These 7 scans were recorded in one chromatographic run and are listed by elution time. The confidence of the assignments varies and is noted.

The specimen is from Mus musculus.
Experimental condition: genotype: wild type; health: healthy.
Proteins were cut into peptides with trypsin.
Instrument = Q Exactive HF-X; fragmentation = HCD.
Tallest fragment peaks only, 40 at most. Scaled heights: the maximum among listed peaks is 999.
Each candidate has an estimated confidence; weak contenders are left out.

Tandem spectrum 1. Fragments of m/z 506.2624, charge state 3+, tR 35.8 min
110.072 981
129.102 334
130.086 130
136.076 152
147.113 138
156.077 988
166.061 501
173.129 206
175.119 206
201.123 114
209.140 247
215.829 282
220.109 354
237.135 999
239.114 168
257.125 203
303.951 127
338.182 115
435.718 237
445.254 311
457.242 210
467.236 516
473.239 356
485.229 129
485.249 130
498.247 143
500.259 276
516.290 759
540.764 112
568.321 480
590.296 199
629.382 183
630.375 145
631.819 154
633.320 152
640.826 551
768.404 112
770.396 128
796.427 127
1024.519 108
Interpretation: VHTVVDRPQPMTH
Confidence: 90%
PTMs: none; Chemical formula: C65H105N21O19S; Monoisotopic mass: 1515.7616 Da; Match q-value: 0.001; Source protein: BAG family molecular chaperone regulator 3 (Bag3, Q9JLV1)
Fragment ions: 110.072 [Imm-H]; 156.077 [y1]; 173.129 [internal TV-CO]; 201.123 [internal TV]; 209.140 [a2]; 237.135 [b2]; 239.114 [y2-H2O]; 257.125 [y2]; 338.182 [b3]; 473.239 [y12(3+)]; 500.259 [p-H2O(3+)]; 540.764 [y9(2+)]; 590.296 [y10(2+)]; 631.819 [y11-H2O(2+)]; 640.826 [y11(2+)]

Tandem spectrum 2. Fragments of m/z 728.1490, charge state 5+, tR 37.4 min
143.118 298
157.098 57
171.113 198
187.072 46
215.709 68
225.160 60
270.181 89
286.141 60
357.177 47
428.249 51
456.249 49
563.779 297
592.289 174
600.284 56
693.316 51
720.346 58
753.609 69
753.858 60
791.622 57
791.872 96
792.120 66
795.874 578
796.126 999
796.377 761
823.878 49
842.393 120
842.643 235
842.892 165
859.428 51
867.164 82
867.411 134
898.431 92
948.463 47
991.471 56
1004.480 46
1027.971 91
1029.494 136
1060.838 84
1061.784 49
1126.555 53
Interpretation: no peptide assigned

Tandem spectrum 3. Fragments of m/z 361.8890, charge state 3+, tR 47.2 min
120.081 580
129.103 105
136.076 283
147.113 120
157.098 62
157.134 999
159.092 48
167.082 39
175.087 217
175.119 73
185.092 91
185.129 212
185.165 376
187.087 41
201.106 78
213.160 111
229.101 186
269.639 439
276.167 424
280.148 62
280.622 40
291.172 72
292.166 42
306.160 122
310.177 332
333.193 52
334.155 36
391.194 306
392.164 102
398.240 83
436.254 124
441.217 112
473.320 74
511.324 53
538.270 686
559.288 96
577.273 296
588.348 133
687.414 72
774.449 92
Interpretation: LVPSVN[Deamidated]GIRK
Confidence: 90%
PTMs: deamidation on N6; Chemical formula: C48H86N14O14; Monoisotopic mass: 1082.6448 Da; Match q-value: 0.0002; Source protein: C-1-tetrahydrofolate synthase, cytoplasmic (Mthfd1, Q922D8)
Fragment ions: 129.103 [y1-H2O]; 147.113 [y1]; 185.165 [a2]; 213.160 [b2]; 291.172 [y8(3+)]; 436.254 [y8(2+)]; 473.320 [y4]; 588.348 [y5]; 687.414 [y6]; 774.449 [y7]

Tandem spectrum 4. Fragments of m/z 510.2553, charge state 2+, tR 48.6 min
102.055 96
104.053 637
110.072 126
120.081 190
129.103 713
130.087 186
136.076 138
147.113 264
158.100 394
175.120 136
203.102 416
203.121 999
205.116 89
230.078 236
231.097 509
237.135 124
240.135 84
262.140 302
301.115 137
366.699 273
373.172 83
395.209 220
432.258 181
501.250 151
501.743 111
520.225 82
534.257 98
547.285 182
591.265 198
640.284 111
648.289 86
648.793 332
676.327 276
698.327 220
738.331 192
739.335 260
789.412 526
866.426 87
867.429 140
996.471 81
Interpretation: TELEDERK
Confidence: 99%
PTMs: none; Chemical formula: C41H70N12O18; Monoisotopic mass: 1018.4931 Da; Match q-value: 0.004; Source protein: Myosin-11 (Myh11, O08638)
Fragment ions: 102.055 [Imm-E]; 129.103 [y1-H2O]; 130.087 [y1-NH3]; 147.113 [y1]; 203.102 [a2]; 231.097 [b2]; 395.209 [y6(2+)]; 432.258 [y3]; 501.250 [p-H2O(2+)]; 501.743 [p-NH3(2+)]; 547.285 [y4]; 676.327 [y5]; 789.412 [y6]

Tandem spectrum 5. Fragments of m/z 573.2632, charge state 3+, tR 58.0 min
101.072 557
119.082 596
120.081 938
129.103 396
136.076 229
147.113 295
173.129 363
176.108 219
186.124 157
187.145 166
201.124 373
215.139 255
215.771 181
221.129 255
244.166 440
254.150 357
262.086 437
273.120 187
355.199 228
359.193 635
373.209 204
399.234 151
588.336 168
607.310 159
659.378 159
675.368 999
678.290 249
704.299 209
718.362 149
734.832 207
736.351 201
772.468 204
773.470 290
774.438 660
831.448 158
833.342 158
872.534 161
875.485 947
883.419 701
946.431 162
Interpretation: FTIGKEC[Carbamidomethyl]EMQTMGGK at M+1
Confidence: 60%
Fragment ions: 101.072 [Imm-Q]; 120.081 [Imm-F]; 129.103 [y1-H2O]; 147.113 [y1]; 186.124 [y2-H2O]; 221.129 [a2]; 678.290 [y12(2+)]; 734.832 [y13(2+)]

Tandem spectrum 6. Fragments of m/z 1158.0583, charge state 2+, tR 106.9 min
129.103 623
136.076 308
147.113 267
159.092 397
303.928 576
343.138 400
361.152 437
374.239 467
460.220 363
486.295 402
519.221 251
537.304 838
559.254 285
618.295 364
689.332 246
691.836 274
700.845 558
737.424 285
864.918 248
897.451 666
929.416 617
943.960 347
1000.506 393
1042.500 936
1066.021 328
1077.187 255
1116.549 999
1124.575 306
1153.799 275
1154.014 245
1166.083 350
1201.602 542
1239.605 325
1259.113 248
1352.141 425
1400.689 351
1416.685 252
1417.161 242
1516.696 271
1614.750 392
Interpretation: PSGNYVAC[Carbamidomethyl]GGLDNIC[Carbamidomethyl]SIYNLK
Confidence: 90%
PTMs: carbamidomethylation on C8 and carbamidomethylation on C15; Chemical formula: C99H155N27O33S2; Monoisotopic mass: 2314.0722 Da; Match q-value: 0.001
Fragment ions: 129.103 [y1-H2O]; 136.076 [Imm-Y]; 147.113 [y1]; 361.152 [internal IC[Carbamidomethyl]S]; 374.239 [y3]; 519.221 [b5]; 537.304 [y4]; 618.295 [b6]; 689.332 [b7]; 737.424 [y6]; 897.451 [y7]; 1124.575 [y9]; 1239.605 [y10]

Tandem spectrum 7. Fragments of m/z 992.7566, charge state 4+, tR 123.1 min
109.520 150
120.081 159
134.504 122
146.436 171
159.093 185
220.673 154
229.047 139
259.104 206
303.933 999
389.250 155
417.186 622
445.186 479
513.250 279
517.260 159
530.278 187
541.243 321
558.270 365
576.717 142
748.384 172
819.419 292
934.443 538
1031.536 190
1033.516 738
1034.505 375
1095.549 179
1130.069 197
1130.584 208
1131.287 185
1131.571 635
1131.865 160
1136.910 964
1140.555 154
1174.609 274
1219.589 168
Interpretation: GSNWIPADSFQDKVTSDRLQLLFQSVVDANMNTLR at M+2
Confidence: 85%
PTMs: none; Chemical formula: C173H273N49O56S; Monoisotopic mass: 3964.9741 Da; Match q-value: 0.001; Source protein: Beta-mannosidase (Manba, Q8K2I4)
Fragment ions: 120.081 [Imm-F]; 159.093 [Imm-W]; 259.104 [b3]; 389.250 [y3]; 417.186 [a4]; 445.186 [b4]; 517.260 [y9(2+)]; 541.243 [b5-NH3]; 558.270 [b5]; 748.384 [y6]; 819.419 [y7]; 934.443 [y8]; 1033.516 [y9]; 1136.910 [y30(3+)]; 1174.609 [y31(3+)]; 1219.589 [y11]